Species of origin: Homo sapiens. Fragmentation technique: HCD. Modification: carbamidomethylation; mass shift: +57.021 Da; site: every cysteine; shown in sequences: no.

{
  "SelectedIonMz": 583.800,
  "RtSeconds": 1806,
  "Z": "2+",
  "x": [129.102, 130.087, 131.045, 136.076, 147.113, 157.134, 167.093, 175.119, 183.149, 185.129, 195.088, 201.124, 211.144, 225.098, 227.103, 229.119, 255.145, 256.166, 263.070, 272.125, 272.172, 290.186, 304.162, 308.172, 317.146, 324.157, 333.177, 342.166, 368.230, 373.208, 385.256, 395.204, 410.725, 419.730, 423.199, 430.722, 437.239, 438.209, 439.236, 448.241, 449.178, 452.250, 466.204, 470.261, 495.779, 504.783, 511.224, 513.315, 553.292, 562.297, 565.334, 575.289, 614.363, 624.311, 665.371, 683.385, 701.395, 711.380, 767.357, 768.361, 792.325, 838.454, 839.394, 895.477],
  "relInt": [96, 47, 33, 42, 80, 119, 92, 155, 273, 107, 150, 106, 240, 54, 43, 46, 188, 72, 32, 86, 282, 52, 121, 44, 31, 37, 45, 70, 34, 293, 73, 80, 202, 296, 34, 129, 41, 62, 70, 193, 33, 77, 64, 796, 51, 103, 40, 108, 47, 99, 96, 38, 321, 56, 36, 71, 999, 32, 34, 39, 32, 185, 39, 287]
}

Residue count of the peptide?
Residues: 10.

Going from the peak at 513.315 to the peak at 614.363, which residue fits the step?
Here the gap is 101.048, a match for threonine (T) with its residue mass of 101.048.

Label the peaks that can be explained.
131.045  a1
167.093  int(GH-28)
175.119  y1
183.149  int(IP-28)
195.088  int(GH)
211.144  int(IP)
225.098  int(HS)
255.145  y2-17
272.125  b2
272.172  y2
308.172  int(LGH)
317.146  int(STQ)
368.230  y3-17
385.256  y3
395.204  int(LGHS)
410.725  y7-18^2+
419.730  y7^2+
438.209  a4
439.236  y8-18^2+
448.241  y8^2+
466.204  b4
495.779  y9-18^2+
504.783  y9^2+
513.315  y4
575.289  precursor-17^2+
614.363  y5
683.385  y6-18
701.395  y6
838.454  y7
895.477  y8

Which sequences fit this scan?
(+43.01)-DLGHSTQIPR
ID confidence: 99%

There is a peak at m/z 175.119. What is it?
At m/z 175.119: y1, corresponding to the last residue (R), charge 1+.

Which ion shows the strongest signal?
That's y6 at m/z 701.395, in other words the last 6 residues (STQIPR), charge 1+.

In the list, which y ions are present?
y1, y2, y3, y4, y5, y6, y7, y8 and y9.

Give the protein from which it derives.
Phosphofurin acidic cluster sorting protein 1 (PACS1, Q6VY07), residues 536 to 545.